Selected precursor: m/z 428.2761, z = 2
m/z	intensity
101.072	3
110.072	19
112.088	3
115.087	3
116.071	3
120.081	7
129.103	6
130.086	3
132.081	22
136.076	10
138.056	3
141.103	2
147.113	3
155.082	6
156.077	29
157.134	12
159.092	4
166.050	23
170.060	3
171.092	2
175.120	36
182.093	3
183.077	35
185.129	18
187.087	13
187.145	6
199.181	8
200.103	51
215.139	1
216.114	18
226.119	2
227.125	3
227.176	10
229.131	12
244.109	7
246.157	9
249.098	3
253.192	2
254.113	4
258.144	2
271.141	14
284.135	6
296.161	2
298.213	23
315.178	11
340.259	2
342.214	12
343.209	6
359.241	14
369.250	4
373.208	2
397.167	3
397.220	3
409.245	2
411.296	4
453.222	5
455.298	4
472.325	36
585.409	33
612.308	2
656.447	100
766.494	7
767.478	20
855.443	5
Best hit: AQAILLAR, 99%
PTMs: none
Formula: C38H70N12O10
Theoretical neutral mass: 854.5338 Da
Error: +4.5 ppm
Intensity explained: 64%
Source protein: Uncharacterized protein (HMPREF9195_00406, A0AA87NSL6)
Protein positions: 359-366
Assignments: 175.120: y(1), 246.157: y(2), 359.241: y(3), 472.325: y(4), 585.409: y(5), 656.447: y(6), 200.103: b(2), 271.141: b(3), 229.131: y(2)-NH3, 342.214: y(3)-NH3, 455.298: y(4)-NH3, 767.478: y(7)-NH3, 182.093: b(2)-H2O, 183.077: b(2)-NH3, 254.113: b(3)-NH3, 157.134: int. AI-CO, 185.129: int. AI, 199.181: int. IL-CO, 227.176: int. IL, 298.213: int. AIL, 340.259: int. ILL, 411.296: int. AILL, 101.072: imm Q, 112.088: imm R-NH3

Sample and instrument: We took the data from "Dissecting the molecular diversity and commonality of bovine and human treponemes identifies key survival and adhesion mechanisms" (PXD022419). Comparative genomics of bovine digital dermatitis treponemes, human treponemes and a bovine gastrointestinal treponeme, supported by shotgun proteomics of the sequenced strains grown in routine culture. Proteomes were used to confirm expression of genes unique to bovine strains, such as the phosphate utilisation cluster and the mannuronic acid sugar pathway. Recorded for this sample: material: cell pellet. The protein sample was treated with trypsin for digestion. Instrument used: Q Exactive.